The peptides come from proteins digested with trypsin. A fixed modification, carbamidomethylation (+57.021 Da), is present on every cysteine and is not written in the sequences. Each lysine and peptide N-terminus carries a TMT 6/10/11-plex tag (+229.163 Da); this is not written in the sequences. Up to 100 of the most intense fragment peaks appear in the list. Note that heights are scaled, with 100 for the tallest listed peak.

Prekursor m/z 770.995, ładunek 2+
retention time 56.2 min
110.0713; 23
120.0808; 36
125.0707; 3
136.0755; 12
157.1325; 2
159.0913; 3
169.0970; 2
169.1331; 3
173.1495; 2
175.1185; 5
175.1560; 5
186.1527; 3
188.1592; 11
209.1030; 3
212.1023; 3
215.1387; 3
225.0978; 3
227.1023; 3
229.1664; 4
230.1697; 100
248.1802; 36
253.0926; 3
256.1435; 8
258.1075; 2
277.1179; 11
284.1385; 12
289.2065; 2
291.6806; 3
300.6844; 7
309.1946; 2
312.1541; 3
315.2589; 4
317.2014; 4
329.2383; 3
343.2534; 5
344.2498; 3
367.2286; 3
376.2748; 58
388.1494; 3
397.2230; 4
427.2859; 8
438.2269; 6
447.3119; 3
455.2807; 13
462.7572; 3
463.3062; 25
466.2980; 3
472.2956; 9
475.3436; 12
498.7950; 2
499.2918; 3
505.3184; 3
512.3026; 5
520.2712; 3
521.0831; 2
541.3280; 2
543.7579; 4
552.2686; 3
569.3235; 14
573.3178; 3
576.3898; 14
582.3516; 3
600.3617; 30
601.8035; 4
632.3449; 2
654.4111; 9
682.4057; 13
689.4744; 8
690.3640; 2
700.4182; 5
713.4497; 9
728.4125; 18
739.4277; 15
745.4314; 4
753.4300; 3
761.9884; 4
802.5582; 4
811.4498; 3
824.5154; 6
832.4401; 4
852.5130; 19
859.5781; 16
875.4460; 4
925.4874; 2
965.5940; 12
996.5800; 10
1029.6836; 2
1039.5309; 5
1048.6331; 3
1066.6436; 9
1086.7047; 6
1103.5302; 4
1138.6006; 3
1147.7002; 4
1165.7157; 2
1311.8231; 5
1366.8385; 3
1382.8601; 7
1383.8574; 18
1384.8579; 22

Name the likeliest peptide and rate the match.
PQGGIGLLTVK [99%]

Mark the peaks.
230.1697 is whole tag; 376.2748 is y(1); 427.2859 is a(2); 455.2807 is b(2); 475.3436 is y(2); 512.3026 is b(3); 541.3280 is a(4); 569.3235 is b(4); 576.3898 is y(3); 654.4111 is a(5); 682.4057 is b(5); 689.4744 is y(4); 739.4277 is b(6); 761.9884 is precursor-H2O++; 802.5582 is y(5); 824.5154 is a(7); 852.5130 is b(7); 859.5781 is y(6); 965.5940 is b(8); 1029.6836 is y(8); 1048.6331 is b(9)-H2O; 1066.6436 is b(9); 1086.7047 is y(9); 1147.7002 is b(10)-H2O; 1165.7157 is b(10)

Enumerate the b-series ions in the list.
b2, b3, b4, b5, b6, b7, b8, b9 and b10.